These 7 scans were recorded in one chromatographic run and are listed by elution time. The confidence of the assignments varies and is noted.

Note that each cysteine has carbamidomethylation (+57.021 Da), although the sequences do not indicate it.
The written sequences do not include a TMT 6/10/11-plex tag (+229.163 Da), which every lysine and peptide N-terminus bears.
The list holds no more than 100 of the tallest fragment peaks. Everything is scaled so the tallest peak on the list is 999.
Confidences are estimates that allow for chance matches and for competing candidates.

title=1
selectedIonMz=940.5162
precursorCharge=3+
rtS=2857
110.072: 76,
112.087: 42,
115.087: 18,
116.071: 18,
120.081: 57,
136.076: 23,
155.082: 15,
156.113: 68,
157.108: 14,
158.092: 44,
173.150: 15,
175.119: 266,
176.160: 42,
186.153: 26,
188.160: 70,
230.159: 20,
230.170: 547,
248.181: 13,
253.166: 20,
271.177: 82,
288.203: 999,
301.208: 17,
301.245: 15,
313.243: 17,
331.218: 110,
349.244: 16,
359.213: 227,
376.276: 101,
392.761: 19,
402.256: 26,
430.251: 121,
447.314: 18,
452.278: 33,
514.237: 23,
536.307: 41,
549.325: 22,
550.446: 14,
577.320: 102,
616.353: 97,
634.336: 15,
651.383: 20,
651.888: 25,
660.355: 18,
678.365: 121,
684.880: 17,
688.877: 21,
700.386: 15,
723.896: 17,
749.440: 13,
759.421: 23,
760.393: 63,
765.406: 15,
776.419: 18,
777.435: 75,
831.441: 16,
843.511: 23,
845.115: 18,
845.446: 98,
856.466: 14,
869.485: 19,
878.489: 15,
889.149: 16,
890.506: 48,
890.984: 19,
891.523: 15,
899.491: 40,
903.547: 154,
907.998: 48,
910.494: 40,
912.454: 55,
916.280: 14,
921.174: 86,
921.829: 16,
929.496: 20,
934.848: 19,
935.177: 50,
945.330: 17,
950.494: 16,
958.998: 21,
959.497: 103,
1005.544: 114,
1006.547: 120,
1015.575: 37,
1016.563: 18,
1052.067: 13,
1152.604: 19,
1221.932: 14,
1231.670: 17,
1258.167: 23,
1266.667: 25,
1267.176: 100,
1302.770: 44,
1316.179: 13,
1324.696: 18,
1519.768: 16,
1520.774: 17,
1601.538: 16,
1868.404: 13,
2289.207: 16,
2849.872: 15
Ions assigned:
- y1 +R, 175.12
- y2 +L, 288.20
- y5 +KE(me)D, 903.55
- y5 2+, 452.28
- y9 2+, 651.38
- y13 2+, 908.00
- b1 +E, 359.21
- b2 +A, 430.25
- b3 +F, 577.32
- b4 +T, 678.37
- b5 +V, 777.44
- b7 +ID, 1005.54
- b15 2+, 959.00
- b18 2+ +KE(me)D, 1266.67
- y1-H2O, 157.11
- y1-NH3, 158.09
- y2-NH3, 271.18
- y10-NH3 2+, 700.39
- y13-NH3 2+, 899.49
- b4-H2O, 660.36
- b5-H2O, 759.42
- b15-NH3 2+, 950.49
- b18-NH3 2+, 1258.17
- a1, 331.22
- a2, 402.26
- a3, 549.33
- a5, 749.44
- prec-NH3 3+, 934.85
- int. DQNR, 514.24
- int. DKE(me), 616.35
- imm(R-NH3), 112.09
- imm(F), 120.08
- whole tag, 230.17
- y9 2+ 13C, 651.89
- prec-NH3 3+ 13C, 935.18
- b7 13C, 1006.55
Best match: EAFTVIDQNRDGIIDKE(me)DLR
Confidence in the match: 0.70
Next best: EAFTVIDQNRDGIIDKED(me)LR (0.15)

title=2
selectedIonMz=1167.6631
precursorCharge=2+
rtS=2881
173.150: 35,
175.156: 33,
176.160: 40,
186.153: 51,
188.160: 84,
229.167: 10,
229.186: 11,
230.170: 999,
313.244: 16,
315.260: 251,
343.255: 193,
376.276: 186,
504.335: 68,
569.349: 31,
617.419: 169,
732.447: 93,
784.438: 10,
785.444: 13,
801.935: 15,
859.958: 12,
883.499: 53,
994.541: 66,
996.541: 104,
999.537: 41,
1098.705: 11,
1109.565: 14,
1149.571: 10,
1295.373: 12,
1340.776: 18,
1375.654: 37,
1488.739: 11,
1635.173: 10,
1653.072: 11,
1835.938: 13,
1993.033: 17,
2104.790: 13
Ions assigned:
- y1 +K, 376.28
- y2 +Q, 504.34
- y3 +I, 617.42
- y4 +D, 732.45
- y6 +FD, 994.54
- y7 +D, 1109.57
- y11 2+, 883.50
- y13 2+ +PE, 996.54
- b1 +I, 343.26
- b3 +PE, 569.35
- b8, 1340.78
- b10 2+ +FD, 801.94
- a1, 315.26
- int. PEGE(me)K, 784.44
- whole tag, 230.17
Best match: IPEGE(me)KVDFDDIQK
Confidence in the match: 0.85
Next best: other (0.15)
Theoretical neutral mass: 2333.3087 Da
Error: +1.3 ppm
Source protein: Troponin T, fast skeletal muscle (Tnnt3, Q9QZ47)

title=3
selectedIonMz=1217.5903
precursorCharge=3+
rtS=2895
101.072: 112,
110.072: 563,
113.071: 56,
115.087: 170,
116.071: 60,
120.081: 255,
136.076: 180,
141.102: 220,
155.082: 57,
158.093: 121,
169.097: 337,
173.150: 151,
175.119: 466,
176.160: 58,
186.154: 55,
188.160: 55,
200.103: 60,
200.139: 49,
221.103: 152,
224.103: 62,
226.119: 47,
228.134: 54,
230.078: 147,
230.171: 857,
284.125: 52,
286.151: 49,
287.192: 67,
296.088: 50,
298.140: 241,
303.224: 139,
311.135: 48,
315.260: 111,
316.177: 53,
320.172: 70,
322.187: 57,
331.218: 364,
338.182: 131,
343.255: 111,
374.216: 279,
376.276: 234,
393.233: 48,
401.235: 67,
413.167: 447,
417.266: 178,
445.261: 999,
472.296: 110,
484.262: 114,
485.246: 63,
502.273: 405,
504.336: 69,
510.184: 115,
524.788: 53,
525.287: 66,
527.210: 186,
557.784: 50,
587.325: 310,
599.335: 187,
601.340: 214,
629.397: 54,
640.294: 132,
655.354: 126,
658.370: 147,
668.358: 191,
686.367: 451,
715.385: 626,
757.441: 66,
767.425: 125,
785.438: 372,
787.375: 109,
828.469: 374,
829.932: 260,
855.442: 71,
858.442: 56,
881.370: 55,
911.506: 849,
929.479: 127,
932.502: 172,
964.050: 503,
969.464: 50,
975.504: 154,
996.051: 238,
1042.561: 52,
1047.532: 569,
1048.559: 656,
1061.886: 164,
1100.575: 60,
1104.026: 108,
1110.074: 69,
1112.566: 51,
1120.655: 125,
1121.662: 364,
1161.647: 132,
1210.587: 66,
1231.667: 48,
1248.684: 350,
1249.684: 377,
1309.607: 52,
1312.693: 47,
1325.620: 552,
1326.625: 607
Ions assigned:
- y1 +R, 175.12
- y3 +AQ, 374.22
- y4 +Q, 502.27
- y5 +V, 601.34
- y6 +N, 715.39
- y7 +I, 828.47
- y8 +M(ox), 975.50
- y9 +H, 1112.57
- b1 +T, 331.22
- b2 +N, 445.26
- b4 +PG, 599.34
- b5 +S, 686.37
- b6 +V, 785.44
- b7 +F, 932.50
- b8 +D, 1047.53
- b9 +Y, 1210.59
- b10 +D, 1325.62
- y1-NH3, 158.09
- y2-NH3, 286.15
- y4-H2O, 484.26
- y4-NH3, 485.25
- y8-CH4SO, 911.51
- y9-CH4SO, 1048.56
- y10-CH4SO, 1161.65
- y11-CH4SO, 1248.68
- b3-NH3, 525.29
- b5-H2O, 668.36
- b6-H2O, 767.43
- a1, 303.22
- a2, 417.27
- a5, 658.37
- a6, 757.44
- int. PA-CO, 141.10
- int. PG, 155.08
- int. PA, 169.10
- int. QA, 200.10
- int. IN-CO, 200.14
- int. IN, 228.13
- int. DPA, 284.13
- int. PAE, 298.14
- int. SLH-H2O, 320.17
- int. SLH, 338.18
- int. DPAE, 413.17
- imm(Q), 101.07
- imm(H), 110.07
- imm(F), 120.08
- imm(Y), 136.08
- whole tag, 230.17
- y11-CH4SO 13C, 1249.68
- b10 13C, 1326.63
Best match: TNPGSVFDYDPAEDN(deam)IQSRSLHM(ox)INVQAQR picked at isotope +2
Confidence in the match: 0.55
Next best: TNPGSVFDYDPAEDNIQ(deam)SRSLHM(ox)INVQAQR picked at isotope +2 (0.25); TNPGSVFDYDPAEDNIQSRSLHM(ox)INVQAQR picked at isotope +3 (0.10)
Source protein: Nebulin (Neb, A0A571BF58)

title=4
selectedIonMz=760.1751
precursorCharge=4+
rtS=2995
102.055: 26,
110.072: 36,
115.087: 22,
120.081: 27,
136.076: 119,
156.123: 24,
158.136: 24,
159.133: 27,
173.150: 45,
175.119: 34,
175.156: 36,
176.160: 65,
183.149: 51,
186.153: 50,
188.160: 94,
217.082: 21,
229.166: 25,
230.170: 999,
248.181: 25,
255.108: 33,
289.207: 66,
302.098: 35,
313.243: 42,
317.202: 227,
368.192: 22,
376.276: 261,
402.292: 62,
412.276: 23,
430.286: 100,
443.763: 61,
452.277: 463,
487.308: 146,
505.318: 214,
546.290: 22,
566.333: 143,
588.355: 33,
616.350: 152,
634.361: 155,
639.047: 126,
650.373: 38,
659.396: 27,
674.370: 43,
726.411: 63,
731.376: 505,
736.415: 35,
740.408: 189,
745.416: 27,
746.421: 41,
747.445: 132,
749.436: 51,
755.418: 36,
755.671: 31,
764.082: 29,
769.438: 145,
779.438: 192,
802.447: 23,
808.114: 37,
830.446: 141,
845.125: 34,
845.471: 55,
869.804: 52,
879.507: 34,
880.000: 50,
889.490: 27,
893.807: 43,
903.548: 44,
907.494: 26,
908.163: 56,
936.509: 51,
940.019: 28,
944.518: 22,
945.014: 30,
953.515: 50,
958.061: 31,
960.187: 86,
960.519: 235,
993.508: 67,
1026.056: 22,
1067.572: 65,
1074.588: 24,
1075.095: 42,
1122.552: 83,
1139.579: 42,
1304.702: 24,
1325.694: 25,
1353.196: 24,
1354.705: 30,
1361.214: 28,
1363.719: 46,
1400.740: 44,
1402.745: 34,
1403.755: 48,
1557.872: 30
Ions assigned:
- y1 +K, 376.28
- y2 +E, 505.32
- y3 +E, 634.36
- y4 +L, 747.45
- y5 +R, 903.55
- y5 2+, 452.28
- y7 2+ +LD, 566.33
- y9 2+ +SE, 674.37
- y11 +PI, 1557.87
- y11 2+, 779.44
- y12 2+ +K, 958.06
- y12 3+, 639.05
- y14 3+ +YE, 736.42
- y15 3+ +V, 769.44
- y18 3+ +GED, 869.80
- y19 3+ +I, 907.49
- b1 +S, 317.20
- b2 +I, 430.29
- b3 +G, 487.31
- b4 +E, 616.35
- b5 +D, 731.38
- b6 +V, 830.45
- b7 +Y, 993.51
- b8 +E, 1122.55
- b9 2+ +K, 740.41
- b11 2+ +PI, 845.47
- b13 2+ +SE, 953.52
- b15 2+ +LD, 1067.57
- b16 3+ +R, 764.08
- y5-NH3 2+, 443.76
- b2-H2O, 412.28
- a1, 289.21
- a2, 402.29
- a4, 588.36
- a6, 802.45
- prec-H2O 4+, 755.42
- prec-NH3 4+, 755.67
- int. SE, 217.08
- int. GED, 302.10
- int. YEK, 650.37
- int. VYEK, 749.44
- imm(E), 102.06
- imm(Y), 136.08
- whole tag, 230.17
Best match: SIGEDVYEKPISELDRLEEK picked at isotope +1
Confidence in the match: 0.99
Next best: none close
Theoretical neutral mass: 3035.6635 Da
Source protein: Filamin-A-interacting protein 1 (Filip1, Q9CS72)

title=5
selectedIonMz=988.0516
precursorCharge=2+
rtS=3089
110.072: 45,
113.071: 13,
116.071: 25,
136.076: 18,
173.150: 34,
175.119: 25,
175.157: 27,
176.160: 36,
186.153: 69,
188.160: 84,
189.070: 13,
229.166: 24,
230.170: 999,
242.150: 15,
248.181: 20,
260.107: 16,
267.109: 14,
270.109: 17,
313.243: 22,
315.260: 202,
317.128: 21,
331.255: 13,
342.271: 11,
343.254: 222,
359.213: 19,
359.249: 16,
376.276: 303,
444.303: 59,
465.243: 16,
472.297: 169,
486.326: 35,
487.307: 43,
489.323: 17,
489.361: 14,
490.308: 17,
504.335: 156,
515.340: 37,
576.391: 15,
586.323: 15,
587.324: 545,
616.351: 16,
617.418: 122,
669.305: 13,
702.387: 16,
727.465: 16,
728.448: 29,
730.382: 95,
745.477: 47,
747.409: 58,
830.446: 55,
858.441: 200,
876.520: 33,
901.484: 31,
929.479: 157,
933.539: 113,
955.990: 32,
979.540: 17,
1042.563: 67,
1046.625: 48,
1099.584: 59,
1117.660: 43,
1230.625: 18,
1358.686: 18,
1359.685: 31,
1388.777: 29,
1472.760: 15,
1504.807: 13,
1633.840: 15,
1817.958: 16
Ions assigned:
- y1 +K, 376.28
- y2 +Q, 504.34
- y3 +L, 617.42
- y4 +Q, 745.48
- y5 +M, 876.52
- y6 +G, 933.54
- y7 +L, 1046.63
- y8 +A, 1117.66
- y10 +E(me)Q, 1388.78
- b1 +I, 343.25
- b2 +E, 472.30
- b3 +D, 587.32
- b4 +E(me), 730.38
- b5 +Q, 858.44
- b6 +A, 929.48
- b7 +L, 1042.56
- b8 +G, 1099.58
- b9 +M, 1230.63
- b10 +Q, 1358.69
- y1-NH3, 359.25
- y2-H2O, 486.33
- y2-NH3, 487.31
- y4-H2O, 727.47
- y4-NH3, 728.45
- a1, 315.26
- a2, 444.30
- a4, 702.39
- a5, 830.45
- a6, 901.48
- prec-NH3 2+, 979.54
- int. GM, 189.07
- int. QL, 242.15
- int. MQ, 260.11
- int. GMQ, 317.13
- whole tag, 230.17
Best match: IEDE(me)QALGMQLQK
Confidence in the match: 0.90
Next best: none close
Theoretical neutral mass: 1974.0862 Da
Error: +1.3 ppm

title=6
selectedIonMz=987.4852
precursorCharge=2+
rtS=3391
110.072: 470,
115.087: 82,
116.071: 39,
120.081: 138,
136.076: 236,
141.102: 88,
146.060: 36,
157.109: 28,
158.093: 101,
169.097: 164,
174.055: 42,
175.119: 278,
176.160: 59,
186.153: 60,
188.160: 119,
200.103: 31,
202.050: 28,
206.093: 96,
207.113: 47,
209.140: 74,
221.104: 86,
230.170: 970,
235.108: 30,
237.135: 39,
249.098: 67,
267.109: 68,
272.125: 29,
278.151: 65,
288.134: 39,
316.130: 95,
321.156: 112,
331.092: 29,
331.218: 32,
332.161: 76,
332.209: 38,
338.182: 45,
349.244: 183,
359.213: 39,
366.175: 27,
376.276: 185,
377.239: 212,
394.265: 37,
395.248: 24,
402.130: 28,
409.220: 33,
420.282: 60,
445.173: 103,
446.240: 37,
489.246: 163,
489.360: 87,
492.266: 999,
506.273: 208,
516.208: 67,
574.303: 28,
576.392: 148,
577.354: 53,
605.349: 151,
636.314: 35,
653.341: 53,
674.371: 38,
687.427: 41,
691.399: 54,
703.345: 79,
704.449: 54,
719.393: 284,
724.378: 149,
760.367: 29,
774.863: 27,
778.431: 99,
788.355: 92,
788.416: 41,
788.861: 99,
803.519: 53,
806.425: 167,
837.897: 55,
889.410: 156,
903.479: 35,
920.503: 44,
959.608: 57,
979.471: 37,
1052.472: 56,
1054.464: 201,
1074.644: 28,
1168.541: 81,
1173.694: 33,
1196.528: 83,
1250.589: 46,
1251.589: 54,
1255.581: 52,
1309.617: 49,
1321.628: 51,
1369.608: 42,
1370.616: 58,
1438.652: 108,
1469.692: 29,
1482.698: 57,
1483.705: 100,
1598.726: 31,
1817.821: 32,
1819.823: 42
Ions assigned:
- y1 +R, 175.12
- y2 +Y, 338.18
- y3 +A, 409.22
- y4 +P, 506.27
- y5 +F, 653.34
- y6 +A, 724.38
- y9 +PW(diox)E, 1168.54
- y10 +S, 1255.58
- y11 +N, 1369.61
- y12 +L, 1482.70
- b1 +F, 377.24
- b2 +D, 492.27
- b3 +L, 605.35
- b4 +N, 719.39
- b5 +S, 806.43
- b6 +P, 903.48
- b8 +W(diox)E, 1250.59
- b9 +A, 1321.63
- y1-H2O, 157.11
- y1-NH3, 158.09
- y2-NH3, 321.16
- y4-NH3, 489.25
- y5-NH3, 636.31
- y8-NH3, 1054.46
- b5-H2O, 788.42
- a1, 349.24
- a3, 577.35
- a4, 691.40
- a5, 778.43
- int. PA-CO, 141.10
- int. PA, 169.10
- int. AY-CO, 207.11
- int. AY, 235.11
- int. PW(diox)-CO, 288.13
- int. PW(diox), 316.13
- int. PAY, 332.16
- int. PW(diox)E, 445.17
- int. PW(diox)EA, 516.21
- imm(F), 120.08
- imm(Y), 136.08
- whole tag, 230.17
- b8 13C, 1251.59
- y11 13C, 1370.62
- y12 13C, 1483.71
Best match: FDLNSPW(diox)EAFPAYR
Confidence in the match: 0.90
Next best: none close
Theoretical neutral mass: 1972.9522 Da
Error: +1.8 ppm
Source protein: NADH dehydrogenase [ubiquinone] iron-sulfur protein 3, mitochondrial (Ndufs3, Q9DCT2)

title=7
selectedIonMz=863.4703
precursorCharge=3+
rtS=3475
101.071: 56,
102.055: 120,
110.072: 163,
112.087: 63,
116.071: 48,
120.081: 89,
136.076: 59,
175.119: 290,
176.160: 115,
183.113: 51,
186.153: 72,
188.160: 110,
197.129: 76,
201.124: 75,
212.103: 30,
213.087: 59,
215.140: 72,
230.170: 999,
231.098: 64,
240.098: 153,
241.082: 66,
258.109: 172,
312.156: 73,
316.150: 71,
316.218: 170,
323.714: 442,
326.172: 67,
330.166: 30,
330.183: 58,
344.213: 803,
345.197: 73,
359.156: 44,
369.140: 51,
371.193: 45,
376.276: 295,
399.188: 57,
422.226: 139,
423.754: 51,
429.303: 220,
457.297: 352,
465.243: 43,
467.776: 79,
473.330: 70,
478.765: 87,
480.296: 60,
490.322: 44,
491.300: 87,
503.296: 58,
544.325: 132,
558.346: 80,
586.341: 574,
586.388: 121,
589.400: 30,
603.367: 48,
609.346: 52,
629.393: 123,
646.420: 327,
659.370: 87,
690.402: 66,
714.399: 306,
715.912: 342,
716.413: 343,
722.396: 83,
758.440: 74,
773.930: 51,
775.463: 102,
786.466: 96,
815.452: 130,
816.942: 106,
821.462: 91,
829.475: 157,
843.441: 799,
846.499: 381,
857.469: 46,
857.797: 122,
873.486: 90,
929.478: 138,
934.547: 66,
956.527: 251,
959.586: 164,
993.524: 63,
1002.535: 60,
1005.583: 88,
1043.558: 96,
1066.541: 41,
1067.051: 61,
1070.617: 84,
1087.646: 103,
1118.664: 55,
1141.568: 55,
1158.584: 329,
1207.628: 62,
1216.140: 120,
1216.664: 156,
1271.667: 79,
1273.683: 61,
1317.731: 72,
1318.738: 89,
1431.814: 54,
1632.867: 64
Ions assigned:
- y1 +R, 175.12
- y3 +GK, 589.40
- y4 +G, 646.42
- y4 2+, 323.71
- y5 +E, 775.46
- y6 +A, 846.50
- y6 2+, 423.75
- y7 +I, 959.59
- y7 2+, 480.30
- y8 +Q, 1087.65
- y8 2+, 544.33
- y10 +TE, 1317.73
- y10 2+, 659.37
- y11 2+ +L, 715.91
- y13 +SD, 1632.87
- y13 2+, 816.94
- y14 2+ +I, 873.49
- b1 +N, 344.21
- b2 +L, 457.30
- b3 +Q(deam), 586.34
- b4 +Q, 714.40
- b5 +E, 843.44
- b6 +I, 956.53
- b7 +S, 1043.56
- b8 +D, 1158.58
- b9 +L, 1271.67
- y4-NH3, 629.39
- y5-NH3, 758.44
- y6-NH3, 829.48
- y8-NH3, 1070.62
- y16-NH3 2+, 993.52
- b8-NH3, 1141.57
- a1, 316.22
- a2, 429.30
- a3, 558.35
- a5, 815.45
- prec-H2O 3+, 857.47
- prec-NH3 3+, 857.80
- int. IS-H2O, 183.11
- int. LT-H2O, 197.13
- int. IS, 201.12
- int. TE-H2O, 213.09
- int. LT, 215.14
- int. TE, 231.10
- int. Q(deam)Q, 258.11
- int. EIS-H2O, 312.16
- int. ISD, 316.15
- int. EIS, 330.17
- int. TEQ, 359.16
- int. LQ(deam)Q, 371.19
- imm(Q), 101.07
- imm(E), 102.06
- imm(R-NH3), 112.09
- whole tag, 230.17
- y11 2+ 13C, 716.41
- y10 13C, 1318.74
Best match: NLQ(deam)QEISDLTEQIAEGGKR
Confidence in the match: 0.98
Next best: none close
Theoretical neutral mass: 2587.3859 Da
Error: +1.2 ppm

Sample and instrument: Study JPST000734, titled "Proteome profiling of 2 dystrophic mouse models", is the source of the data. The sample comes from Mus musculus. Experimental condition: strain: C57BL/6 background; material: tibialis anterior muscle; health: mixed: healthy and Duchenne muscular dystrophy models; time: 80 weeks of age; multiplexed genotypes: wild type, mdx, mdx52 (3 mice each); fraction: IEF fraction 35. Digestion: trypsin. Fragmentation by HCD; spectra measured on Q Exactive.